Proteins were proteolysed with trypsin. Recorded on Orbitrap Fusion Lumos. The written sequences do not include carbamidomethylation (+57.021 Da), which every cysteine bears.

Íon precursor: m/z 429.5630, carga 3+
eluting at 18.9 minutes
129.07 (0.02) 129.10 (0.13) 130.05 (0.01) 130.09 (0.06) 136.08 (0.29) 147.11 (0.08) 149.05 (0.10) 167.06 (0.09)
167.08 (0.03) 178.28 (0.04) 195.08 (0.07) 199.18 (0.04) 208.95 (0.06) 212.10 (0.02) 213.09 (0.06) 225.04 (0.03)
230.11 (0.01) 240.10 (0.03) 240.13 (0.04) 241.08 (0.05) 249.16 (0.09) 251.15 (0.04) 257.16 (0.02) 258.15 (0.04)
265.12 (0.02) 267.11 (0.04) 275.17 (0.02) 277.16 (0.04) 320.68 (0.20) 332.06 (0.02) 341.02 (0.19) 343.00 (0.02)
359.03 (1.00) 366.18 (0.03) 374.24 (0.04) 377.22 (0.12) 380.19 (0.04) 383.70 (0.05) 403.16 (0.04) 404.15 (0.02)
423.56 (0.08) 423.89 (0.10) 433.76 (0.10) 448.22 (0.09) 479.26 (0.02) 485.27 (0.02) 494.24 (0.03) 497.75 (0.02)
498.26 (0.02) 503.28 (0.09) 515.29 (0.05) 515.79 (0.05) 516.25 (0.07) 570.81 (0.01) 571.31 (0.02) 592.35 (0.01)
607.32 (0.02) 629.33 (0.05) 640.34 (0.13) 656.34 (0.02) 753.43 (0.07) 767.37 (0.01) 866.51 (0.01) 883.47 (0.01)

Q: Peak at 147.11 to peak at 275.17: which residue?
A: Gap: 128.06 | Match: glutamine (Q) | Residue mass: 128.06

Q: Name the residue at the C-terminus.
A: Lysine, K.

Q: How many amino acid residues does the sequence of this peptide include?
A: The peptide is 10 residues long.

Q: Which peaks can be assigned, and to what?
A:
147.11  y1
275.17  y2
374.24  y3
503.28  y4
640.34  y5
320.68  y5^2
753.43  y6
377.22  y6^2
866.51  y7
433.76  y7^2
515.29  y8^2
129.10  y1-H2O
130.09  y1-NH3
257.16  y2-H2O
258.15  y2-NH3
485.27  y4-H2O
570.81  y9-H2O^2
240.10  b2-H2O
241.08  b2-NH3
403.16  b3-H2O
404.15  b3-NH3
516.25  b4-H2O
629.33  b5-H2O
767.37  b6-NH3
383.70  b6-H2O^2
448.22  b7-H2O^2
497.75  b8-H2O^2
230.11  a2
423.56  precursor-H2O^3
249.16  int(YL-CO)
251.15  int(LH)
267.11  int(HE)
277.16  int(YL)
366.18  int(HEV)
380.19  int(LHE)
479.26  int(LHEV)
494.24  int(HEVQ)
136.08  immonium Y
423.89  precursor-H2O^3 13C
498.26  b8-H2O^2 13C
515.79  y8^2 13C
571.31  y9-H2O^2 13C

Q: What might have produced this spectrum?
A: QEYLLHEVQK
Est. probability: 99%

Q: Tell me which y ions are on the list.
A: y1, y2, y3, y4, y5, y6, y7 and y8.

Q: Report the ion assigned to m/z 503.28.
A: m/z 503.28 is y4: the last 4 residues (EVQK), charge 1+.

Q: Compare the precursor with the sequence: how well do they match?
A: The mass error is +0.4 ppm, as the calculated m/z is 429.5628.